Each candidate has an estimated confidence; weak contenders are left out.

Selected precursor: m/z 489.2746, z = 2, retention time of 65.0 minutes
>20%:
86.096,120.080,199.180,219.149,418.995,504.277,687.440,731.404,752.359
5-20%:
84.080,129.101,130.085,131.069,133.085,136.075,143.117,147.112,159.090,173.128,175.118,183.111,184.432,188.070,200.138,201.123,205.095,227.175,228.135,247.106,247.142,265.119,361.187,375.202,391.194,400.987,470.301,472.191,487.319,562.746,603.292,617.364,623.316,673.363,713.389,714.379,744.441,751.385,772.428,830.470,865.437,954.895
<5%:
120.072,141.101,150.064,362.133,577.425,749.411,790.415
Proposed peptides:
* FVNLISER: 0.99
PTMs: none
Precursor error: +0.5 ppm
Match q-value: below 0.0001
Source protein: Ribosomal biogenesis protein LAS1L (LAS1L, Q9Y4W2)
Location: 122-129
Residues whose order the peaks leave open: S6-E7
Annotation: 86.096 -> imm L/I, 120.080 -> imm F, 173.128 -> int IS-CO, 175.118 -> y1+, 183.111 -> int IS-H2O, 199.180 -> int LI-CO, 200.138 -> int NL-CO, 201.123 -> int IS, 219.149 -> a2+, 227.175 -> int LI, 228.135 -> int NL, 247.142 -> b2+, 361.187 -> b3+, 391.194 -> y3+, 504.277 -> y4+, 617.364 -> y5+, 713.389 -> y6-H2O+, 714.379 -> y6-NH3+, 731.404 -> y6+, 830.470 -> y7+

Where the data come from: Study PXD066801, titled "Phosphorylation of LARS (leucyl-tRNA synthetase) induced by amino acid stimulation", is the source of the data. Sample: Homo sapiens. Sample conditions: strain: HEK293T; material: cells; genotype: overexpression of FLAG-tagged LARS; extract: anti-FLAG affinity purification, in-gel digest of LARS band. The protease here was trypsin. Acquired on Orbitrap Eclipse.